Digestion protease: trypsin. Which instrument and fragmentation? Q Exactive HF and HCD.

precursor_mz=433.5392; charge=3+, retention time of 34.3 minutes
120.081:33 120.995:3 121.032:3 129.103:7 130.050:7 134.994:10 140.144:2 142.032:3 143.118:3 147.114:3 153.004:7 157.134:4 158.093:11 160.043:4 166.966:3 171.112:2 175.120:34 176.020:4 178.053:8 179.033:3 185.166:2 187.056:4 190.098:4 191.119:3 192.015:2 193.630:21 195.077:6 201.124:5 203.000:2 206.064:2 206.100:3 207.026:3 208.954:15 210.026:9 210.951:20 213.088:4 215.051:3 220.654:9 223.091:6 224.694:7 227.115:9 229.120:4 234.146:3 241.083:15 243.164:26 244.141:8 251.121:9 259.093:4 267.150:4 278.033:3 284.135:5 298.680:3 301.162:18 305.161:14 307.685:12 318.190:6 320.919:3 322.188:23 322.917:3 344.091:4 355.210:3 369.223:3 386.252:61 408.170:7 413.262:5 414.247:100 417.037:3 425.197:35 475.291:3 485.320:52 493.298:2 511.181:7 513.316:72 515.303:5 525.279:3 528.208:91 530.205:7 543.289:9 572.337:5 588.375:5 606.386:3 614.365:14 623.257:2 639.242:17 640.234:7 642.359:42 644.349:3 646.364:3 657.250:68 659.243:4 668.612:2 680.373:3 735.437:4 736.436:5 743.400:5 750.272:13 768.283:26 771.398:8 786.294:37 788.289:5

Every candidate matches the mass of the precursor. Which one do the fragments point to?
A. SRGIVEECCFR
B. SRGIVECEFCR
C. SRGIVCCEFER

Answer: A

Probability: 0.99
Peak annotations: 120.081 (imm. F), 143.118 (internal-GI-CO), 158.093 (y1-NH3), 171.112 (internal-GI), 175.120 (y1), 179.033 (internal-CC-CO), 201.124 (internal-VE-CO), 207.026 (internal-CC), 227.115 (b2-NH3), 229.120 (internal-VE), 241.083 (internal-EE-H2O), 244.141 (b2), 259.093 (internal-EE), 284.135 (b3-NH3), 301.162 (b3), 305.161 (y2-NH3), 322.188 (y2), 386.252 (a4), 408.170 (y3-NH3), 414.247 (b4), 425.197 (y3), 485.320 (a5), 511.181 (y4-NH3), 513.316 (b5), 528.208 (y4), 614.365 (a6), 639.242 (y5-H2O), 642.359 (b6), 657.250 (y5), 768.283 (y6-H2O), 771.398 (b7), 786.294 (y6)